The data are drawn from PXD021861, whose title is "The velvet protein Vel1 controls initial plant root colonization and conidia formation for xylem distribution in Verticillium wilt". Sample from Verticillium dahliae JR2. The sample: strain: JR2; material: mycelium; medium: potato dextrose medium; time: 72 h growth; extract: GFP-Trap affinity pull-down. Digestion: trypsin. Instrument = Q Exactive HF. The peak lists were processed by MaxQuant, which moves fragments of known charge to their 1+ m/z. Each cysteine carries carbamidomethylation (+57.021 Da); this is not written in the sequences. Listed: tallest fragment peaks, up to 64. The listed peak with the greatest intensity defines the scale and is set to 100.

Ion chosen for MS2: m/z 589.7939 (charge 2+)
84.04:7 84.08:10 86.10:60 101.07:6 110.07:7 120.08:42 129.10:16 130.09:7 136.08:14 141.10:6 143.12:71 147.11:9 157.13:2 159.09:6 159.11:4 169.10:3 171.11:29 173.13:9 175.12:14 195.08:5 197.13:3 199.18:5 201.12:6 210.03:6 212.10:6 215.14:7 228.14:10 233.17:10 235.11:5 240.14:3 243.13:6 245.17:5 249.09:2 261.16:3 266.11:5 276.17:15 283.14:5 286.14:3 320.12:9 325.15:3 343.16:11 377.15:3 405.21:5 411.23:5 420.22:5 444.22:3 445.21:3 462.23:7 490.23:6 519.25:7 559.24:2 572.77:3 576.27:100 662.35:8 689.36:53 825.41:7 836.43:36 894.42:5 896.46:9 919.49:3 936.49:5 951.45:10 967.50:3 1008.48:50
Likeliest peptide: GLGDFIGNETR
Match confidence: almost certain, 99%
Elemental formula: C50H79N15O18 | Calculated mass: 1177.5728 Da | Share of listed intensity explained: 71% | Bond coverage: 9 of 10 | Residues whose order the peaks leave open: G1-L2
Assigned peaks: 84.04: imm. E-H2O, 86.10: imm. L/I, 120.08: imm. F, 143.12: a2, 171.11: b2, 175.12: y1, 228.14: b3, 233.17: internal FI-CO, 261.16: internal FI, 276.17: y2, 286.14: internal LGD, 320.12: internal GDF, 325.15: b4-H2O, 343.16: b4, 405.21: y3, 462.23: a5, 490.23: b5, 519.25: y4, 559.24: y5-NH3, 576.27: y5, 689.36: y6, 836.43: y7, 951.45: y8, 1008.48: y9